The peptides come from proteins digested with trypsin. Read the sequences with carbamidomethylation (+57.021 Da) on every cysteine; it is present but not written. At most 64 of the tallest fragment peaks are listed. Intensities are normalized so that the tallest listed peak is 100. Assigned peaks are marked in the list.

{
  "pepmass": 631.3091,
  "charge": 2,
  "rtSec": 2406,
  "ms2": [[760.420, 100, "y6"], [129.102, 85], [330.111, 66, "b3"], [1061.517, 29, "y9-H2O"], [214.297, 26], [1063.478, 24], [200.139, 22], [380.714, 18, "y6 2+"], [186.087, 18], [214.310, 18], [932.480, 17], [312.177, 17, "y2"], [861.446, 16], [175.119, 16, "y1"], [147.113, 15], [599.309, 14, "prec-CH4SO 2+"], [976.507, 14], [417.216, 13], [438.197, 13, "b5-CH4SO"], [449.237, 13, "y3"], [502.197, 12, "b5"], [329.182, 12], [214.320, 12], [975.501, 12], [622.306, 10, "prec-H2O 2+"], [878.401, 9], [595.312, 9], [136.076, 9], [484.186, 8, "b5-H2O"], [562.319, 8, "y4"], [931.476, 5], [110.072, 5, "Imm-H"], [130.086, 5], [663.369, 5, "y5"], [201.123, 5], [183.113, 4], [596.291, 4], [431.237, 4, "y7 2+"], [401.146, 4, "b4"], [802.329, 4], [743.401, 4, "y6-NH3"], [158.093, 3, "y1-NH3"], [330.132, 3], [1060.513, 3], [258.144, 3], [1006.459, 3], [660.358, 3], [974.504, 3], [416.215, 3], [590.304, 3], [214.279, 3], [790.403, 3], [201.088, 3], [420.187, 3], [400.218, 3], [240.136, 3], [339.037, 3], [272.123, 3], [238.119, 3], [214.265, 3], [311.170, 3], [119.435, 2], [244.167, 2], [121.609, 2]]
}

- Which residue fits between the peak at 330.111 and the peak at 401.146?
  The separation is 71.035, consistent with alanine (A) at residue mass 71.037.

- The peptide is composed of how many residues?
  11 residues.

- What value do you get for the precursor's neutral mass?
  A neutral mass of 1260.604 Da follows from (m/z − 1.00728) × 2.

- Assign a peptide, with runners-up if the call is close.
  [Gln->pyro-Glu]-QAM[Oxidation]ATPTLHHR
Reliability: 99%
Alternatives: none found

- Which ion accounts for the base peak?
  At m/z 760.420 the ion is y6, which denotes the last 6 residues (PTLHHR), charge 1+.